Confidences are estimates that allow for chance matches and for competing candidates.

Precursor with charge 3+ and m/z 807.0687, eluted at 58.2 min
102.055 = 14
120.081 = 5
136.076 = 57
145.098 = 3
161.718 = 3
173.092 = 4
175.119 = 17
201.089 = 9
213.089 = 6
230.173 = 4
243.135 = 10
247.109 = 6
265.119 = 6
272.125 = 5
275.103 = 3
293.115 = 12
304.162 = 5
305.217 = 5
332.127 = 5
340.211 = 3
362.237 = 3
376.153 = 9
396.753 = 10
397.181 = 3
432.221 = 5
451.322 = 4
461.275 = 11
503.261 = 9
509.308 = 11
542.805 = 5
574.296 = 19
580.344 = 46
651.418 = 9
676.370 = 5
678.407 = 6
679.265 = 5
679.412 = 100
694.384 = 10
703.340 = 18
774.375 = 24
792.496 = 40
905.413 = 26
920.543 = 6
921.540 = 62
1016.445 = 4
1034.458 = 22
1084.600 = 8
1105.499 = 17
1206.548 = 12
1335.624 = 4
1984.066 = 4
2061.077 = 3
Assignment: [TMTpro]-GFAVLEYETAEMAEAAQER
Match confidence: near certain, 99%
Modifications: a TMTpro tag on the N-terminus; Chemical formula: C99[13C]7H164N24[15N]2O36S; Calculated mass: 2418.1698 Da; Mass error: +6.0 ppm; Stretches of unproven order: none
Assigned peaks:
* 175.12 = y1
* 304.16 = y2
* 432.22 = y3
* 503.26 = y4
* 574.30 = y5
* 703.34 = y6
* 774.38 = y7
* 905.41 = y8
* 1034.46 = y9
* 1105.50 = y10
* 1206.55 = y11
* 362.24 = b1
* 509.31 = b2
* 580.34 = b3
* 679.41 = b4
* 792.50 = b5
* 921.54 = b6
* 1084.60 = b7
* 1016.45 = y9-H2O
* 651.42 = a4
* 145.10 = int. TA-CO
* 173.09 = int. TA
* 201.09 = int. AE
* 243.14 = int. LE
* 265.12 = int. EY-CO
* 272.13 = int. AEA
* 275.10 = int. EY-H2O
* 293.12 = int. EY
* 332.13 = int. AEM
* 102.06 = immonium E
* 120.08 = immonium F
* 136.08 = immonium Y
* 305.22 = whole tag

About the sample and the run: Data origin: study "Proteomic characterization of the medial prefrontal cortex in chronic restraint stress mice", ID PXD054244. Sample from Mus musculus. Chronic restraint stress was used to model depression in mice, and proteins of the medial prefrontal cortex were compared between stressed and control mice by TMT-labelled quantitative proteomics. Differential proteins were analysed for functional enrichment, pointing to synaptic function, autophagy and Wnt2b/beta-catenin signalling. The sample: material: medial prefrontal cortex. Proteins were cut into peptides with trypsin. Recorded on Orbitrap Fusion Lumos.